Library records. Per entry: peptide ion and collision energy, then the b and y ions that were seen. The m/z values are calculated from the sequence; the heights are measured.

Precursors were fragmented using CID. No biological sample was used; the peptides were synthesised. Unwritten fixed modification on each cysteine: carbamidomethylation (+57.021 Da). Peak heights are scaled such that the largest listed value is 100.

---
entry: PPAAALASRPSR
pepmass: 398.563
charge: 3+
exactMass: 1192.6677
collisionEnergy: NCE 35
x: [548.8147,500.2883,464.7698,359.2037,429.2512,521.3082,195.1128,393.7327,418.2429,337.1870,337.1906,510.2853,408.2242,301.6721,175.1190,592.3453,266.1499,258.1561,602.3369,673.3740,515.3049,786.4581,180.1055,679.3774,262.1510,131.5791]
abundance: [100,23,10,1,1,1,1,1,1,1,1,1,1,1,1,1,1,1,1,1,1,1,1,1,1,1]
assignment: ["y11^2","y10^2","y9^2","y3","y8^2","b6","b2","y7^2","b9^2","b4","y6^2","b11^2","b5","y5^2","y1","b7","b3","y4^2","y5","y6","y4","y7","y3^2","b8","y2","y2^2"]

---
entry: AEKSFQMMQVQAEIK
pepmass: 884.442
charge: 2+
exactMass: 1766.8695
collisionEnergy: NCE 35
x: [784.4022,1077.5431,1439.7021,946.5026,1205.6017,1352.6702,687.4036,815.4622,1180.5490,822.3815,1508.6873,1308.6075,588.3351,953.4219,691.3409,460.2766,1081.4805,563.2824,1621.7712,1379.6447,848.9235,416.2140,754.8472,811.3893,329.1819,260.1969,389.2395,690.3259,541.2439,539.2752,1567.7971,720.3547,603.3045,477.2146,408.2347]
abundance: [100,70,67,59,49,42,34,33,29,26,26,22,20,19,18,17,15,12,12,10,8,8,8,6,6,5,4,3,2,2,2,2,2,1,1]
assignment: ["y13^2","y9","y12","y8","y10","y11","y6","y7","b10","b7","b13","b11","y5","b8","b6","y4","b9","b5","b14","b12","y14^2","b4","b13^2","b14^2","b3","y2","y3","b12^2","b9^2","y9^2","y13","y12^2","y10^2","b8^2","y7^2"]

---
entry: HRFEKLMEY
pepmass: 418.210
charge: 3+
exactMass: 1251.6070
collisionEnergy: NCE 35
x: [536.2739,182.0812,471.7525,406.2323,406.6966,570.2783,294.1673,349.6903,480.2308,558.2813,342.1753,311.1237,698.3733,285.6428,441.2357,811.4573,683.3433,442.1642,812.3859,959.4543,221.1215,555.2483,942.4978]
abundance: [100,24,17,9,9,5,4,3,3,3,2,2,1,1,1,1,1,1,1,1,1,1,1]
assignment: ["b8^2","y1","b7^2","b6^2","y6^2","b4","b2","b5^2","y7^2","y8^2","y5^2","y2","b5","b4^2","b3","b6","y5","y3","y6","y7","b3^2","y4","b7"]

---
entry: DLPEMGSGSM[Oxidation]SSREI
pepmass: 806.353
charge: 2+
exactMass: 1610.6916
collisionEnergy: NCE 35
x: [692.2976,740.8058,1026.4520,748.8396,1157.4926,882.3986,969.4306,1351.5616,586.2542,591.3097,676.2845,825.3771,417.2456,738.3451,730.3076,1021.3965,504.2776,455.2137,1108.4286,643.2756,787.3291,1195.4606,1383.5879,874.3611,579.2499,1286.5352,261.1445,326.1711,1480.6042,485.2189,229.1183]
abundance: [100,18,11,8,6,4,4,4,3,3,3,2,2,2,2,2,2,2,2,2,2,1,1,1,1,1,1,1,1,1,1]
assignment: ["y13^2","b14^2","y10","y14^2","y11","y8","y9","b13","b5","y5","b13^2","y7","y3","y6","b7","b10","y4","b4","b11","b6","b8","b12","y13","b9","y11^2","y12","y2","b3","b14","y9^2","b2"]

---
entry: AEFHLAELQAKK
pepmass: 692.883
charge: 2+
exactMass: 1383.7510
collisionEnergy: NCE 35
x: [592.8430,787.4672,900.5513,598.2984,519.3087,1110.5579,798.3781,587.3875,1039.5208,716.4301,485.2143,911.4622,669.3355,1238.6528,1037.6102,657.3643,474.3035,346.2449,456.2347,555.7825,520.2640,1184.6786,275.2078,619.8300,399.6927,450.7793,201.0870,335.1714,348.1554,394.2372,1313.7212]
abundance: [100,72,54,42,35,34,19,19,19,17,16,15,14,14,14,8,6,6,4,4,4,4,3,3,2,1,1,1,1,1,1]
assignment: ["y10^2","y7","y8","b5","y9^2","b10","b7","y5","b9","y6","b4","b8","b6","b11","y9","y11^2","y4","y3","b8^2","b10^2","b9^2","y10","y2","b11^2","b7^2","y8^2","b2","b6^2","b3","y7^2","y11"]

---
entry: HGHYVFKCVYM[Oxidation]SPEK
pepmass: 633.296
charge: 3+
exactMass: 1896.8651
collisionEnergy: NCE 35
x: [852.3997,770.3389,869.4073,869.4417,1029.4380,1029.4723,515.2227,515.2398,594.2783,741.3467,783.8702,564.7740,880.9104,579.2701,876.3871,460.2402,652.8043,607.2756,435.2073,435.2245,276.1554,195.0876,495.2099,373.2082,763.3394,371.1770,702.3385,332.1466,646.3057,1157.5330,248.1086,1128.5408,1403.6698,719.8234,297.6428,304.1414,1304.6013,187.1077]
abundance: [100,84,74,74,73,73,73,73,61,57,56,46,41,37,29,28,26,22,20,20,19,17,15,13,10,10,8,7,5,4,4,3,3,3,3,2,1,1]
assignment: ["y13^2","y6","y7","b7","y8","b8","y8^2","b8^2","b5","b6","y12^2","b9^2","y14^2","y9^2","b14^2","y4","y10^2","y5","y7^2","b7^2","y2","b2","b4","y3","b12^2","b6^2","y11^2","b3","b10^2","y9","b4^2","b9","y11","b11^2","b5^2","y5^2","y10","y3^2"]

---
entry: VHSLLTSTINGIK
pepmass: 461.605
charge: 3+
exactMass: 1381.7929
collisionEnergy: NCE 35
x: [544.3453,366.7162,326.1949,645.3930,431.2613,732.4250,317.2183,417.2400,651.3824,550.3348,618.8510,420.2347,323.2001,533.7982,369.7109,476.7767,738.4145,272.6763,237.1346,839.4622,833.4727,147.1128,562.3090,324.1666,275.6710,437.2507,260.1969,1123.6106,130.6021,573.8401,1066.5891,219.1290,642.3695,952.5462,162.5870]
abundance: [100,80,51,50,46,45,44,40,40,39,38,28,28,26,23,11,10,5,5,4,4,4,4,3,3,2,2,1,1,1,1,1,1,1,1]
assignment: ["y5","y7^2","b6^2","y6","y4","y7","y3","y8^2","b6","b5","b12^2","b8^2","y6^2","b10^2","b7^2","b9^2","b7","y5^2","b2","b8","y8","y1","b11^2","b3","b5^2","b4","y2","b11","y2^2","y11^2","b10","b4^2","y12^2","b9","b3^2"]